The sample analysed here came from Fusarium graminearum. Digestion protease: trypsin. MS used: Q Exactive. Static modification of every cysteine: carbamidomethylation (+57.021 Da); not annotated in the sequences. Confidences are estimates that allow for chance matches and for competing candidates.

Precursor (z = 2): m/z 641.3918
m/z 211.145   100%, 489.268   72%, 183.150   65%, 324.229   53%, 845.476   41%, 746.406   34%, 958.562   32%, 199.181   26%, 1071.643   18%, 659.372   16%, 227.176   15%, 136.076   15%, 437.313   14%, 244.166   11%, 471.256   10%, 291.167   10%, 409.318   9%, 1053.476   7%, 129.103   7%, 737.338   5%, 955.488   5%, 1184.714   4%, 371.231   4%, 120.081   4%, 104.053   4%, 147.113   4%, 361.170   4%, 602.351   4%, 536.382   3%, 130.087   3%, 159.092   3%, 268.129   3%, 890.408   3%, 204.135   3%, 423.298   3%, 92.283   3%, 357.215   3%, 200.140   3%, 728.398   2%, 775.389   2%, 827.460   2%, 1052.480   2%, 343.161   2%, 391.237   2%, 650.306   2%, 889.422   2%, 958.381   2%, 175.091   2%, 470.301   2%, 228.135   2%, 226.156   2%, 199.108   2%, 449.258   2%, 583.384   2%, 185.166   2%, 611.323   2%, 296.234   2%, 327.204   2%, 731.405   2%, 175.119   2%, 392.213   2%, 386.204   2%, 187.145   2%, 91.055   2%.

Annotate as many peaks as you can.
- 211.145: b2
- 489.268: y5
- 183.150: a2
- 324.229: b3
- 845.476: y9
- 746.406: y8
- 958.562: y10
- 199.181: int. LI-CO
- 1071.643: y11
- 659.372: y7
- 227.176: int. LI
- 437.313: b4
- 471.256: y5-H2O
- 291.167: y3
- 409.318: a4
- 129.103: y1-H2O
- 147.113: y1
- 602.351: y6
- 536.382: b5
- 130.087: y1-NH3
- 204.135: y2
- 357.215: int. IVSG
- 728.398: y8-H2O
- 827.460: y9-H2O
- 343.161: int. PTSG
- 199.108: int. PT
- 296.234: a3
- 392.213: y4

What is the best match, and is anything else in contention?
PLIIVSGLPTSGK, 0.99

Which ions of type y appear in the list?
y1, y2, y3, y4, y5, y6, y7, y8, y9, y10 and y11.